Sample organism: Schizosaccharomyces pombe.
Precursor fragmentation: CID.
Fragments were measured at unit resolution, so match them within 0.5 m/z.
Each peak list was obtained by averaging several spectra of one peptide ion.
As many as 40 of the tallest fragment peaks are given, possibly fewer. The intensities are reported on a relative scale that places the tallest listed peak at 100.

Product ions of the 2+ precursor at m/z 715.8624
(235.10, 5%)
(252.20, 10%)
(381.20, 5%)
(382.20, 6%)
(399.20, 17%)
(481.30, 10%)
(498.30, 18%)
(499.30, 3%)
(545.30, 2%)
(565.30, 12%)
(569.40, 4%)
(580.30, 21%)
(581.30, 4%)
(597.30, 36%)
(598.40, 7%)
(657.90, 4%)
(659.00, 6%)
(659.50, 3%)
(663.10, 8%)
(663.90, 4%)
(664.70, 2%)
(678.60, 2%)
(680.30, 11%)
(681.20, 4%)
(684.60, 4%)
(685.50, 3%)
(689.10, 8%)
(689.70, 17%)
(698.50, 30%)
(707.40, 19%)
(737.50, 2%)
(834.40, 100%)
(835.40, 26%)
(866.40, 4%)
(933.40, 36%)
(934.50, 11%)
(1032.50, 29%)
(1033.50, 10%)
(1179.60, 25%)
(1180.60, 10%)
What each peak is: 834.40 = y7 | 933.40 = y8 | 597.30 = b5 | 1032.50 = y9 | 835.40 = y7 13C | 1179.60 = y10 | 580.30 = b5-NH3 | 498.30 = b4 | 399.20 = b3 | 565.30 = y4 | 680.30 = y5 | 934.50 = y8 13C | 481.30 = b4-NH3 | 252.20 = b2 | 1180.60 = y10 13C | 1033.50 = y9 13C | 598.40 = b5 13C | 659.00 = y11^2 | 382.20 = b3-NH3 | 235.10 = b2-NH3 | 381.20 = b3-H2O | 581.30 = b5-NH3 13C | 681.20 = y5 13C | 866.40 = b8 | 569.40 = a5 | 499.30 = b4 13C
Plausible peptides:
* NHFVVPGDYNLR - 99%
Modifications: none; Backbone bonds with an ion: 7 of 11; From protein: Probable pyruvate decarboxylase Pdc101 (pdc101, Q92345); Residues: 26-37